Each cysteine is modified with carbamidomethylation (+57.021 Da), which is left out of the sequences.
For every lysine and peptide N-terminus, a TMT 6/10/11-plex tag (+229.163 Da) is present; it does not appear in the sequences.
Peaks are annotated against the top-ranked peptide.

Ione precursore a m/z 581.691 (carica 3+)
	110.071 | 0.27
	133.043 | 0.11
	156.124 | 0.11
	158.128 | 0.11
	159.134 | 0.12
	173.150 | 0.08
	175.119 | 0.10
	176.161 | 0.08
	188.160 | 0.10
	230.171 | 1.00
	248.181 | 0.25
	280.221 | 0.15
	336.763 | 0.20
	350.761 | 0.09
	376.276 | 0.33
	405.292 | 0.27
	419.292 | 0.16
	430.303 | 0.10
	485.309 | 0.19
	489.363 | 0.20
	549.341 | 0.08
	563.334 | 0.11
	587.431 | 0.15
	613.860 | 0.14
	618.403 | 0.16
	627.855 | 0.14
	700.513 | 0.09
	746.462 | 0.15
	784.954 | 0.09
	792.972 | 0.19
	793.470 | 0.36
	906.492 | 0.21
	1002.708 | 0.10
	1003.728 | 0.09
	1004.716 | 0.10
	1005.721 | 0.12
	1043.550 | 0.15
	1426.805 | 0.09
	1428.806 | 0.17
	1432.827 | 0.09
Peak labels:
376.276: y1
489.363: y2
618.403: y3
746.462: y4
906.492: y5
1043.550: y6
587.431: b1
700.513: b2
350.761: b2²⁺
419.292: b3²⁺
563.334: b5²⁺
627.855: b6²⁺
110.071: immonium H
133.043: immonium C(cam)
230.171: cleaved tag
Putative peptide: KLHCQELK
Est. probability: 0.99
Close rivals: n/a
Monoisotopic mass: 1742.0481 Da; Backbone bonds with an ion: 7 of 7; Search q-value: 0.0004; Protein: Guanine nucleotide-binding protein-like 3 (Gnl3, Q8CI11); Taxon: Mus musculus; Neutral mass: 1742.051 Da; Stretches of unproven order: none

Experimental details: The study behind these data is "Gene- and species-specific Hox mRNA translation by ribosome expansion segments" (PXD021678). organism=Mus musculus. Sample details: strain: C3H/10T1/2; material: cell lysate; extract: 4xS1m aptamer RNA pulldown, RNase A eluate. The protease used was trypsin. Fragmentation by HCD; spectra measured on LTQ Orbitrap Elite.